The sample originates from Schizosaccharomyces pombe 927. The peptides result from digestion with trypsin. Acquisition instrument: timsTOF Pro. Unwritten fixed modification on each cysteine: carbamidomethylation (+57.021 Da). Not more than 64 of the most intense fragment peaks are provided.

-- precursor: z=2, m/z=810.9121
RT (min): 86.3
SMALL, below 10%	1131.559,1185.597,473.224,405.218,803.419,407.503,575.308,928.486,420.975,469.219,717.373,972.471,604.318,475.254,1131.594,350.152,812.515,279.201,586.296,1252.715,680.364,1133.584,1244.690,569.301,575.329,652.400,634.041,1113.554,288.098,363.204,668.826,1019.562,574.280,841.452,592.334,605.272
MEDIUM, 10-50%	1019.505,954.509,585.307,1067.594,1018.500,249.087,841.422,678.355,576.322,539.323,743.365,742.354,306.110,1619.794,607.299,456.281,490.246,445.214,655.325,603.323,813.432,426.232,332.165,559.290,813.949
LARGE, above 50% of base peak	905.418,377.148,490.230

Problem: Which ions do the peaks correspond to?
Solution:
249.087: b2
288.098: b3-H2O
306.110: b3
377.148: b4
426.232: b5-CH4SO
469.219: y3
490.230: b5
585.307: b6-H2O
603.323: b6
652.400: b7-CH4SO
655.325: y5
678.355: y12-NH3++
742.354: y6
841.422: y7-CH4SO
905.418: y7
954.509: y8-CH4SO
1018.500: y8
1131.594: y9
1244.690: y10

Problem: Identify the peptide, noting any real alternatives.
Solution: M(ox)TGALILYSSVFM(ox)R
Estimated confidence: 99%

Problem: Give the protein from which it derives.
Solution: Probable mitochondrial pyruvate carrier 1 (mpc1, O74847), residues 65 to 78.

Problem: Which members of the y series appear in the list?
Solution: y3, y5, y6, y7, y8, y9 and y10.

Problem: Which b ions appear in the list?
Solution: b2, b3, b4, b5 and b6.

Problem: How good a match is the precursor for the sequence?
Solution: Calculated m/z 810.9098 implies an error of +2.8 ppm.